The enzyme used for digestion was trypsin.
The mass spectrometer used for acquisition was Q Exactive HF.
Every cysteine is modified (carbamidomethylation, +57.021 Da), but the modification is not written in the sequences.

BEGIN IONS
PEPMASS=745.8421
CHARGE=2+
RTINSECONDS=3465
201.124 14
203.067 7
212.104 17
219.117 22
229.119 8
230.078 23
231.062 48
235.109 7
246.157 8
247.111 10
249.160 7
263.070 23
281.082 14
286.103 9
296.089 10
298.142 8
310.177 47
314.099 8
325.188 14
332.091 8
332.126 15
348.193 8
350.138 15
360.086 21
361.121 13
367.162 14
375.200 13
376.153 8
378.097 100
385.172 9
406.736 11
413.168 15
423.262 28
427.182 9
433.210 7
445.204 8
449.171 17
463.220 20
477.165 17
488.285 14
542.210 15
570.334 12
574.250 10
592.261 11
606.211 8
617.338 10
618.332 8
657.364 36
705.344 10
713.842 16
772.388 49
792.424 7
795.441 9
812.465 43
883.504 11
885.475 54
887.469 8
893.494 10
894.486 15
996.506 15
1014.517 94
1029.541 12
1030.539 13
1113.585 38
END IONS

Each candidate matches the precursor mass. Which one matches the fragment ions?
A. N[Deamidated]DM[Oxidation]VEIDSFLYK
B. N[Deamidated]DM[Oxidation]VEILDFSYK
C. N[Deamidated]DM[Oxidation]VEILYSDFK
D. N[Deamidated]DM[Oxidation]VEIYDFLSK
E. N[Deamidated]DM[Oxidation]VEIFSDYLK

Candidate A. Count of matched b and y ions: 12 for A, 9 for B, 8 for C, 8 for D and 9 for E.

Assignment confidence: 98%
Interpreted peaks:
- 201.124: internal-VE-CO
- 203.067: a(2)
- 219.117: internal-M[Oxidation]V-CO
- 229.119: internal-VE
- 231.062: b(2)
- 235.109: internal-SF
- 247.111: internal-M[Oxidation]V
- 263.070: internal-DM[Oxidation]
- 310.177: y(2)
- 314.099: b(3)-CH4SO
- 332.126: internal-DSF-H2O
- 348.193: internal-SFL
- 350.138: internal-DSF
- 360.086: b(3)-H2O
- 376.153: internal-M[Oxidation]VE
- 378.097: b(3)
- 413.168: b(4)-CH4SO
- 423.262: y(3)
- 449.171: a(4)
- 463.220: internal-IDSF
- 477.165: b(4)
- 542.210: b(5)-CH4SO
- 570.334: y(4)
- 606.211: b(5)
- 657.364: y(5)
- 713.842: parent-CH4SO^2
- 772.388: y(6)
- 885.475: y(7)
- 996.506: y(8)-H2O
- 1014.517: y(8)
- 1113.585: y(9)